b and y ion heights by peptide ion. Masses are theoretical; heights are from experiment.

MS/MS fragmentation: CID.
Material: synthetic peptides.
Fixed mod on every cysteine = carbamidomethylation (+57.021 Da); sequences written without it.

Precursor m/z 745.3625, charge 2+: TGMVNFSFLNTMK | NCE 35
278.153 3 y2
290.117 17 b3
377.202 1 y6++
379.201 11 y3
389.185 17 b4
420.718 1 y7++
493.244 27 y4
494.252 7 y8++
503.228 13 b5
551.273 3 y9++
600.808 9 y10++
606.328 29 y5
650.297 20 b6
666.328 19 y11++
694.839 9 y12++
753.396 28 y6
840.428 98 y7
884.397 5 b8
987.497 54 y8
997.481 12 b9
1101.540 100 y9
1111.524 4 b10
1200.608 36 y10
1212.572 5 b11
1331.649 1 y11
1343.612 6 b12
1388.670 1 y12

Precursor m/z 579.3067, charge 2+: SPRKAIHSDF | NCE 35
166.086 1 y1
281.113 1 y2
309.648 1 y5++
327.208 1 b6++
341.193 1 b3
368.145 4 y3
395.738 44 b7++
439.254 30 b8++
469.288 6 b4
496.767 100 b9++
505.204 41 y4
535.791 4 y9++
540.325 8 b5
618.288 2 y5
653.409 32 b6
689.325 1 y6
790.468 17 b7
817.420 2 y7
877.500 1 b8

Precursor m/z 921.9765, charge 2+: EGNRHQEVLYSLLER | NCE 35
301.114 1 b3
304.162 1 y2
417.246 2 y3
426.191 1 b7++
447.258 1 y7++
457.215 6 b4
475.726 4 b8++
496.792 1 y8++
530.330 2 y4
532.268 3 b9++
561.314 1 y9++
594.274 2 b5
613.799 4 b10++
617.362 4 y5
625.343 1 y10++
657.315 4 b11++
693.872 3 y11++
713.857 1 b12++
722.333 4 b6
770.399 2 b13++
771.923 7 y12++
780.425 8 y6
834.921 5 b14++
851.375 12 b7
857.455 100 y14++
893.509 10 y7
950.444 3 b8
992.578 19 y8
1063.528 5 b9
1121.620 7 y9
1226.591 5 b10
1249.679 8 y10
1313.623 1 b11
1386.738 22 y11
1426.707 3 b12
1539.791 3 b13
1542.839 1 y12
1656.882 1 y13
1668.834 15 b14
1713.903 1 y14

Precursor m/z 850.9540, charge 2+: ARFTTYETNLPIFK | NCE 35
294.181 17 y2
375.214 1 b3
407.265 2 y3
435.211 1 b7++
476.262 2 b4
481.271 1 y8++
485.735 1 b8++
504.318 55 y4
542.757 2 b9++
577.309 4 b5
599.299 11 b10++
613.327 1 y10++
617.402 7 y5
647.825 5 b11++
663.851 1 y11++
704.367 4 b12++
731.445 5 y6
737.385 1 y12++
740.373 7 b6
777.901 4 b13++
815.435 4 y13++
832.493 17 y7
869.415 19 b7
961.535 5 y8
970.463 6 b8
1084.506 25 b9
1124.599 5 y9
1197.590 100 b10
1225.646 4 y10
1294.643 1 b11
1326.694 4 y11
1407.727 43 b12
1473.762 5 y12
1554.795 16 b13

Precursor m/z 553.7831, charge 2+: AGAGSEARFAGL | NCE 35
189.123 38 y2
200.103 7 b3
257.124 9 b4
260.160 10 y3
344.156 10 b5
350.672 3 b8++
382.208 2 y7++
407.229 26 y4
424.206 20 b9++
425.725 6 y8++
454.235 9 y9++
459.725 98 b10++
473.199 17 b6
488.236 80 b11++
489.754 47 y10++
518.265 17 y11++
563.330 44 y5
634.367 90 y6
700.337 46 b8
763.410 63 y7
847.406 41 b9
850.442 35 y8
907.463 42 y9
918.443 100 b10
975.464 15 b11
978.500 4 y10
1035.522 1 y11

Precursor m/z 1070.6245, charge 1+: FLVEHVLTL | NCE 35
346.234 1 y3
360.228 1 b3
445.302 1 y4
489.271 1 b4
582.361 8 y5
626.330 27 b5
711.404 6 y6
725.398 100 b6
810.472 14 y7
838.482 85 b7
923.556 1 y8
939.530 75 b8

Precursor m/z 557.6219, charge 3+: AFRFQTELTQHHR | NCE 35
156.593 1 y2++
175.119 31 y1
188.111 1 b3++
219.113 5 b2
225.122 17 y3++
289.151 8 y4++
312.178 67 y2
339.675 30 y5++
375.214 15 b3
376.198 8 b6++
396.217 77 y6++
440.719 25 b7++
449.237 94 y3
460.738 7 y7++
497.261 16 b8++
511.262 15 y8++
522.282 15 b4
547.785 48 b9++
575.292 3 y9++
577.295 65 y4
611.814 12 b10++
648.826 25 y10++
650.341 33 b5
678.343 100 y5
680.344 58 b11++
748.873 43 b12++
751.389 19 b6
791.427 37 y6
800.411 7 y12++
880.431 80 b7
920.470 7 y7
993.515 31 b8
1021.517 2 y8
1094.563 8 b9
1149.576 1 y9
1222.621 26 b10
1359.680 3 b11

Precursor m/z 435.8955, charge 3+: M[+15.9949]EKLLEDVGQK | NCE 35
138.089 1 y2++
147.113 1 y1
216.134 2 y4++
273.648 4 y5++
275.171 1 y2
277.085 2 b2
316.178 8 b5++
332.193 23 y3
338.169 3 y6++
380.699 12 b6++
394.711 2 y7++
405.180 28 b3
431.261 43 y4
451.253 2 y8++
487.747 9 b8++
516.258 100 b9++
518.264 5 b4
546.288 19 y5
579.822 5 y10++
580.287 5 b10++
631.348 6 b5
675.331 10 y6
760.391 2 b6
788.415 1 y7
875.418 2 b7
974.486 1 b8
1031.508 1 b9

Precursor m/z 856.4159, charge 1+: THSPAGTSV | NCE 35
326.146 3 b3
363.187 1 y4
423.199 1 b4
434.225 1 y5
494.236 6 b5
531.277 100 y6
551.257 4 b6
618.309 76 y7
652.305 19 b7
739.337 13 b8
755.368 3 y8

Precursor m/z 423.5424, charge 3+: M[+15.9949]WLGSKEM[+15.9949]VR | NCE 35
175.119 2 y1
211.115 1 y3++
274.187 1 y2
275.636 1 y4++
334.122 14 b2
339.684 2 y5++
360.181 1 b6++
383.200 6 y6++
411.711 100 y7++
447.206 13 b3
468.253 57 y8++
498.220 1 b8++
504.228 3 b4
547.754 1 b9++
550.265 4 y4
561.292 19 y9++
591.260 1 b5
678.360 1 y5
719.354 1 b6
765.392 1 y6
822.414 1 y7
848.397 1 b7

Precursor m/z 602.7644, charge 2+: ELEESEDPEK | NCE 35
243.134 6 b2
276.155 15 y2
309.142 1 y5++
352.659 1 y6++
372.177 7 b3
373.208 50 y3
417.180 1 y7++
481.701 18 y8++
488.235 55 y4
501.219 7 b4
538.243 4 y9++
588.251 7 b5
617.278 34 y5
704.310 100 y6
717.294 4 b6
832.321 12 b7
833.352 52 y7
929.373 3 b8
962.395 26 y8
1058.416 4 b9
1075.479 1 y9